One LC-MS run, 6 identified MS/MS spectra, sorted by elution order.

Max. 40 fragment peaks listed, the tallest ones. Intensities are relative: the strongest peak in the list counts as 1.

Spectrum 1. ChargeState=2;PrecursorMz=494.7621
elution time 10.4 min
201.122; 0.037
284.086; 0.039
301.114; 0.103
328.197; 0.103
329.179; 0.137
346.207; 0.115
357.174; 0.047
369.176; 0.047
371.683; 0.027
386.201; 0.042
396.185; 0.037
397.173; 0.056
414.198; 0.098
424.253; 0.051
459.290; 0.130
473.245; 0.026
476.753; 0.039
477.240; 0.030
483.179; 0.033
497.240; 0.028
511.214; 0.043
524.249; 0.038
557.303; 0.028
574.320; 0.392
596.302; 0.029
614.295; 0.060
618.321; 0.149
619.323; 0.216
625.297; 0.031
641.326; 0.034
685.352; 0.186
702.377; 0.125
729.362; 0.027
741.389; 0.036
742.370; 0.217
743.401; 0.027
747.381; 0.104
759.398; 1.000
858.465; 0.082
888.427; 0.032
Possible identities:
1) EVGQDIQAK via the M+1 peak: 0.99
Monoisotopic mass: 986.5033 Da; From protein: P24 oleosin (LOC101509783, A0A1S2XJM3); Measured neutral mass: 987.510 Da (M+1 peak)
Annotated peaks: y7 759.398; y5 574.320; y7-17 742.370; y6-17 685.352; y3-17 329.179; y4 459.290; y6 702.377; y3 346.207; internal GQD 301.114; y3-18 328.197; b4 414.198; y8 858.465; b4-17 397.173; internal QDI 357.174; b5-18 511.214; a4 386.201; a2 201.122; b4-18 396.185; y7-18 741.389

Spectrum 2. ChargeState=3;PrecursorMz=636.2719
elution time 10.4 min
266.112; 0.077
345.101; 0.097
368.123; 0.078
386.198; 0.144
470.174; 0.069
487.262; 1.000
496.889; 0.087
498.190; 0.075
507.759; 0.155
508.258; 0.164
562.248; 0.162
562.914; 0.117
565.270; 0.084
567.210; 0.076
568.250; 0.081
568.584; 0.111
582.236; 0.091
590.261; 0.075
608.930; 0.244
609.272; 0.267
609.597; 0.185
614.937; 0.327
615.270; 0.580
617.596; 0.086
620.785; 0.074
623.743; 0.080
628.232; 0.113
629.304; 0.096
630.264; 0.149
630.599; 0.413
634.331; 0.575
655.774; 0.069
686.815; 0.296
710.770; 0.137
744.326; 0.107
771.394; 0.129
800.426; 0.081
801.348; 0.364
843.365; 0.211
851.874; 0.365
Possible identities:
1) GM[+15.9949]TNDDQDKDHFPTNR: 0.99
Monoisotopic mass: 1905.7912 Da; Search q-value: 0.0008; From protein: Late embryogenesis abundant protein 2 (O49817); Measured neutral mass: 1905.794 Da; Cleavage: one end was not made by the enzyme
Annotated peaks: y4 487.262; precursor-64^3+i 615.270; y5 634.331; precursor-17^3 630.599; y14^2 851.874; y13^2 801.348; precursor-64^3 614.937; y11^2 686.815; y14-17^2 843.365; y8^2+i 508.258; y8^2 507.759; precursor-18^3 630.264; y6^2 386.198; b12^2 710.770; y6 771.394; b11-18^2 628.232; y14^3+i 568.584; y12^2 744.326; y10^2 629.304; y9^2 565.270; y14^3 568.250; y10-17^2 620.785

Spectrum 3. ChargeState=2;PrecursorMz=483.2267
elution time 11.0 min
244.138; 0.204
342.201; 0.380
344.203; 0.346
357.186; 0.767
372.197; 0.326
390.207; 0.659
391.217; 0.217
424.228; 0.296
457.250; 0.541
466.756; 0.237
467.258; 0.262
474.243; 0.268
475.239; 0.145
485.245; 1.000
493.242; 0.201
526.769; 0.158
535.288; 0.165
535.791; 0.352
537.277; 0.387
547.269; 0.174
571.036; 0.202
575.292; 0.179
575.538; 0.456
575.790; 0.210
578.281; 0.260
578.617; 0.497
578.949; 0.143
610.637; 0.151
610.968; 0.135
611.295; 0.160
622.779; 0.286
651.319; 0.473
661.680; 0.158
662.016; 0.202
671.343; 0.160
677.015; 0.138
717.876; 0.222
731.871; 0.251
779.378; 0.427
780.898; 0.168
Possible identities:
1) GEQNFGTGR: 0.99
Monoisotopic mass: 964.4363 Da; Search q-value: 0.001; From protein: Seed biotin-containing protein SBP65 (LOC101504303, A0A1S2XET4); Measured neutral mass: 964.439 Da
Annotated peaks: y4 390.207; y6 651.319; y7 779.378; y5 537.277; y4-18 372.197

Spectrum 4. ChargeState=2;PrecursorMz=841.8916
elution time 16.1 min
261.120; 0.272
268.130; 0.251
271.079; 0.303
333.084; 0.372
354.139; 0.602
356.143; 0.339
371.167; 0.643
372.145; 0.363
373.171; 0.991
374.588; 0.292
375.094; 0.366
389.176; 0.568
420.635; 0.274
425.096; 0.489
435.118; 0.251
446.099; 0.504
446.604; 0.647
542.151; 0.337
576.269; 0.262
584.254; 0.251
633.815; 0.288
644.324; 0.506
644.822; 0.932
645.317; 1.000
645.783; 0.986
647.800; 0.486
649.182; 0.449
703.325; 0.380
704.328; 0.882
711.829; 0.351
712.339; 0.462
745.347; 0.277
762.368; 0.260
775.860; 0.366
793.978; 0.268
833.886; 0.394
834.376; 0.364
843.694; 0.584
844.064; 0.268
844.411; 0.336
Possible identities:
1) DKEPPHGTVDAFQQN: 0.90
Monoisotopic mass: 1681.7696 Da; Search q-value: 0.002; From protein: Seed biotin-containing protein SBP65 (LOC101504303, A0A1S2XET4); Measured neutral mass: 1681.769 Da; Cleavage: one end was not made by the enzyme
Annotated peaks: b3 373.171; b6 704.328; y3-18 371.167; y3 389.176; b12^2 647.800; b13-17^2 703.325; b14^2 775.860; y3-17 372.145; b13^2 711.829; b3-17 356.143; y2 261.120

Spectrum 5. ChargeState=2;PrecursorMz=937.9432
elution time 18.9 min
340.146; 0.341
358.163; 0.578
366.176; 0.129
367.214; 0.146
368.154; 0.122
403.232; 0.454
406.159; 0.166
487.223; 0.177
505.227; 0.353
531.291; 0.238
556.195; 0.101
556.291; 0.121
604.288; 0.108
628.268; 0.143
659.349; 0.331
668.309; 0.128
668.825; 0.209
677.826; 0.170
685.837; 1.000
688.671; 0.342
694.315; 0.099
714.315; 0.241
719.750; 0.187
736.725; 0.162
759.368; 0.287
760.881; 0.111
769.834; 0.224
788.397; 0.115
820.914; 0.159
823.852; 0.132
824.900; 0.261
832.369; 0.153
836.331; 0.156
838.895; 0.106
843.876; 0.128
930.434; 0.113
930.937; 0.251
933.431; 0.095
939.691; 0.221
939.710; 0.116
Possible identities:
1) EVEFPETQQQQQQQK: 0.90
Monoisotopic mass: 1873.8806 Da; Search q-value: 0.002; From protein: Legumin J-like (LOC101501269, A0A1S2XVG1); Measured neutral mass: 1873.872 Da; Cleavage: one end was not made by the enzyme
Annotated peaks: y11^2 685.837; b3 358.163; y3 403.232; b4 505.227; b3-18 340.146; y5 659.349; y12^2 759.368; y4 531.291; b4-18 487.223; b7 832.369

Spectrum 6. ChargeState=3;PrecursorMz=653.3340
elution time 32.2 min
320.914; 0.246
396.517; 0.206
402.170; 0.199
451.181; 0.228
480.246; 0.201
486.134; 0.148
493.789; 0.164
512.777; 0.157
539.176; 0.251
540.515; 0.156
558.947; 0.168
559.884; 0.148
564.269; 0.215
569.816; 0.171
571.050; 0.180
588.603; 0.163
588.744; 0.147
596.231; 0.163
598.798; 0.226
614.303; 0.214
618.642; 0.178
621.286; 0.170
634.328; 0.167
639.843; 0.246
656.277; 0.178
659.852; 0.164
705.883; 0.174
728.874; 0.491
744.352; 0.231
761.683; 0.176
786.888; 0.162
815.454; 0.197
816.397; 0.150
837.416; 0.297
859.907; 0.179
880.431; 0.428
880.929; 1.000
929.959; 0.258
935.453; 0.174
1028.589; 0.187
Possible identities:
1) VVSTDFIGDTRSSIFDAK: 0.90
Monoisotopic mass: 1956.9793 Da; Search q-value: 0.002; Measured neutral mass: 1956.980 Da; Cleavage: one end was not made by the enzyme
Annotated peaks: y13^2 728.874; y16^2 880.431; y17^2 929.959; y11^2 598.798; y4 480.246; y9^2 512.777

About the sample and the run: Endogenous peptides loaded on EvoTips; EvoSep One 30 samples-per-day method on a C18 Endurance column (15 cm), 44 min gradient; timsTOF Pro positive mode with TIMS and PASEF data-dependent acquisition, m/z 100-1700. Mass spectrometer: timsTOF Pro.